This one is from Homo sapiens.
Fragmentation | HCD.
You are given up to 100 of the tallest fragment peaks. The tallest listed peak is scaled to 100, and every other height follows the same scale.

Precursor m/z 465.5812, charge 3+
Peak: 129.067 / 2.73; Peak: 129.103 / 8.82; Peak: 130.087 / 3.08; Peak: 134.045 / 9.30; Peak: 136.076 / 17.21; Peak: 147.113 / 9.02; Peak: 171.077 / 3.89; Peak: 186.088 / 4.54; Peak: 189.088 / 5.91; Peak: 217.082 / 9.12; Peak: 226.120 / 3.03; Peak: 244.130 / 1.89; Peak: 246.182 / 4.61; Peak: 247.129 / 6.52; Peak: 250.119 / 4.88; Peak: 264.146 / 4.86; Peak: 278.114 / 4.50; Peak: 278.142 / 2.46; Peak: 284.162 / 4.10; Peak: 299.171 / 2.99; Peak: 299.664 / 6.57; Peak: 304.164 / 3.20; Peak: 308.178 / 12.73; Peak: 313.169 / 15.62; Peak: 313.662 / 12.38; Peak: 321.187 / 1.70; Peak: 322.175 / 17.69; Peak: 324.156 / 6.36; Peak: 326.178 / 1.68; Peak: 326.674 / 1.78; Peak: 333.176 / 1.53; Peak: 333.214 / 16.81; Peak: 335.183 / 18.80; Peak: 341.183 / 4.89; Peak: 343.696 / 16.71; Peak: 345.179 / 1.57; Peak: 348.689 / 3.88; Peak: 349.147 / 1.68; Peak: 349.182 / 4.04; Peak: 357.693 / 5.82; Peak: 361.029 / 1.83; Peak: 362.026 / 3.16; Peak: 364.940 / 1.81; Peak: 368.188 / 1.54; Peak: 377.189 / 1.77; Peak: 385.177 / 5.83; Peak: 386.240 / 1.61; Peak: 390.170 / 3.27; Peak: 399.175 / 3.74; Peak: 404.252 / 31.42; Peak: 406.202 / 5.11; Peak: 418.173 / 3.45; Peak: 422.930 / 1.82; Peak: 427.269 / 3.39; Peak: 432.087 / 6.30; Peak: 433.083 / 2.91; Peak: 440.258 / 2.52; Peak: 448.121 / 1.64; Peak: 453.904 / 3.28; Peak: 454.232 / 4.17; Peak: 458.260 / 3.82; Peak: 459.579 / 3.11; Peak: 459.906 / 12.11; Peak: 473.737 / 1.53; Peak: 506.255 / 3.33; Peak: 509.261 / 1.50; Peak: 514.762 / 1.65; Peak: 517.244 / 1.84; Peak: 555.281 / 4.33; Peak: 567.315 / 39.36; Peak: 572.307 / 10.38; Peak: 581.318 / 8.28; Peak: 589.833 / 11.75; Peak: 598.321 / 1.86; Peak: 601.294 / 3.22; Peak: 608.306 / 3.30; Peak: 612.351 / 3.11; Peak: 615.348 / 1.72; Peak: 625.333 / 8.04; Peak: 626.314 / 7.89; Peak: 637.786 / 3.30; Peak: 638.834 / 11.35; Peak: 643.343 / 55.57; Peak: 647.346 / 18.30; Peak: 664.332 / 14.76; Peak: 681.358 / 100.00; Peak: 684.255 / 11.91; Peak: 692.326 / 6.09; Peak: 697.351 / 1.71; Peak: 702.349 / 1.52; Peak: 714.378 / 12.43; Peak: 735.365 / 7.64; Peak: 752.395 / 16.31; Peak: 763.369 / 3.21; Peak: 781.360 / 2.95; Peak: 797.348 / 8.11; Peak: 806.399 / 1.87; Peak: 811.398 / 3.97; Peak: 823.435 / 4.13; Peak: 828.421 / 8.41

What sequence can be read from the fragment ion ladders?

The 3+ precursor at m/z 465.5812 corresponds to a neutral mass of 1393.722 Da.

y-ion ladder, read starting at the C-terminus, from H2O plus a proton (19.018):
y1 147.113: +128.095 = K
y2 246.182: +99.069 = V
y3 333.214: +87.032 = S
y4 404.252: +71.038 = A
y5 567.315: +163.063 = Y
y6 681.358: +114.043 = N
y7 752.395: +71.037 = A
y8 823.435: +71.040 = A
Between the last y ion and the whole peptide (MH+): 571.29 = a gap (residues unknown)

b ladder (N-terminus first), start = proton (1.007):
b2 217.082: +216.075 = maybe D + T, or E + S; order not shown
b3 345.179: +128.097 = K
b4 458.260: +113.081 = L/I
b5 572.307: +114.047 = N
b6 643.343: +71.036 = A
b7 714.378: +71.035 = A
b8 828.421: +114.043 = N

Result: {216.075}KLNAANYASVK, incomplete where a mass is shown. L = Leu or Ile.

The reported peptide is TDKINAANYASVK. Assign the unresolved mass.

- TD: calculated 216.075, observed 216.075
The peptide's calculated mass is 1393.720 Da.

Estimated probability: 0.99
Assigned peaks:
129.103	y1-18
130.087	y1-17
136.076	imm Y
147.113	y1
186.088	int(NA)
189.088	a2
217.082	b2
244.130	int(DK)
246.182	y2
250.119	int(NY-28)
278.114	int(NY)
278.142	b5-17^2+
284.162	y5^2+
299.171	int(INA)
313.169	b6-18^2+
313.662	b6-17^2+
322.175	b6^2+
333.214	y3
341.183	y6^2+
345.179	b3
348.689	b7-18^2+
349.182	b7-17^2+
357.693	b7^2+
368.188	y7-17^2+
386.240	y4-18
404.252	y4
406.202	b8-17^2+
427.269	int(KINA)
458.260	b4
459.579	prec-18^3+
459.906	prec-17^3+
555.281	b5-17
567.315	y5
572.307	b5
581.318	y11-17^2+
589.833	y11^2+
615.348	a6
625.333	b6-18
626.314	b6-17
638.834	y12-17^2+
643.343	b6
647.346	y12^2+
664.332	y6-17
681.358	y6
697.351	b7-17
714.378	b7
735.365	y7-17
752.395	y7
806.399	y8-17
811.398	b8-17
823.435	y8
828.421	b8